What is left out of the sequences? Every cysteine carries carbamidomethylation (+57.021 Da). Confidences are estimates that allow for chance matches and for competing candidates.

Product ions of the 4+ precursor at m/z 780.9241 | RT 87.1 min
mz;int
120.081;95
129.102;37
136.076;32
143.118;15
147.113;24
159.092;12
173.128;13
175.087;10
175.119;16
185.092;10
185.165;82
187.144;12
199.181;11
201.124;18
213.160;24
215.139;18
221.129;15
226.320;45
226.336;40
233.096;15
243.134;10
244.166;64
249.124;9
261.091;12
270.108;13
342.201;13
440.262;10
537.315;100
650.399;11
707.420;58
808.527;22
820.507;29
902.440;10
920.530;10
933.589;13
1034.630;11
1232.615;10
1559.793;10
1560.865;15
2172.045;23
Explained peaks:
m/z 147.113: y1 +K
m/z 244.166: y2 +P
m/z 808.527: y8
m/z 213.160: b2 +VI
m/z 342.201: b3 +E
m/z 129.102: y1-H2O
m/z 185.165: a2
m/z 136.076: immonium Y
Top hit: VIELDQYLDKEHYTLIDHSPVAAILPK - 60%
Observed mass: 3119.667 Da
Probably mixed in: EMAGDNKLLGQFTLIGIPPAPR (3+, m/z 780.09): y1 175.119, b2 261.091, y4 440.262, y5 537.315, y6 650.399, y7 707.420, y8 820.507, y9 933.589, y10 1034.630

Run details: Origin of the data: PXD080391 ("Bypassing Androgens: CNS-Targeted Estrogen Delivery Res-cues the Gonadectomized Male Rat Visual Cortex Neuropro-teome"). Species sampled: Rattus norvegicus. Visual cortex homogenized in 8 M urea, reduced, alkylated, trypsin digested, C18 cleanup; nanoLC on PepMap Neo C18 with Orbitrap Exploris 480, positive mode, DDA (90 min gradient) and DIA (60 min, variable 8 m/z windows). Conditions of this sample: strain: Brown Norway; material: visual cortex; treatment: orchiectomy. The digest was prepared with trypsin. Instrument used: Orbitrap Exploris 480.